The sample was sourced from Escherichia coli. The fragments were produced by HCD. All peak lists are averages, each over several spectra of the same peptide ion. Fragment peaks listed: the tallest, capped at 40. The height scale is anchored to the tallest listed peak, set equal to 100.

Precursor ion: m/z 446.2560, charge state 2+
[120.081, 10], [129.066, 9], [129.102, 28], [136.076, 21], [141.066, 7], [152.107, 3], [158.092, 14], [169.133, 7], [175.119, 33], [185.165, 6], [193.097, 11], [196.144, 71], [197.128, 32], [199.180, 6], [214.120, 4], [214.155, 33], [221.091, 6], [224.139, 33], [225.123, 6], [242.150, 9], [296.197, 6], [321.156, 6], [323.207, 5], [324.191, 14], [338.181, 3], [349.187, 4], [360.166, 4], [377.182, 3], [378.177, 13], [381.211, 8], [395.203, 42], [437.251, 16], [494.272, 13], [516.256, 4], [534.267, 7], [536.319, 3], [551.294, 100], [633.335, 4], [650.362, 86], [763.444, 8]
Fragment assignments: [(175.119, "y1"), (338.181, "y2"), (395.203, "y3"), (494.272, "y4"), (551.294, "y5"), (650.362, "y6"), (763.444, "y7"), (242.150, "b2"), (158.092, "y1-NH3"), (321.156, "y2-NH3"), (378.177, "y3-NH3"), (534.267, "y5-NH3"), (633.335, "y6-NH3"), (224.139, "b2-H2O"), (225.123, "b2-NH3"), (323.207, "b3-H2O"), (324.191, "b3-NH3"), (381.211, "b4-NH3"), (536.319, "b6-H2O"), (214.155, "a2"), (437.251, "prec-H2O 2+"), (193.097, "int GY-CO"), (214.120, "int GVG"), (221.091, "int GY"), (377.182, "int GVGY"), (136.076, "immonium Y")]
Top candidate: QLVGVGYR
Certainty: high, 99%
Competing matches: none close
Modified residues: none; Explained intensity: 72%; Backbone bonds with an ion: 7 of 7; Source protein: Large ribosomal subunit protein uL6 (rplF, P0AG55)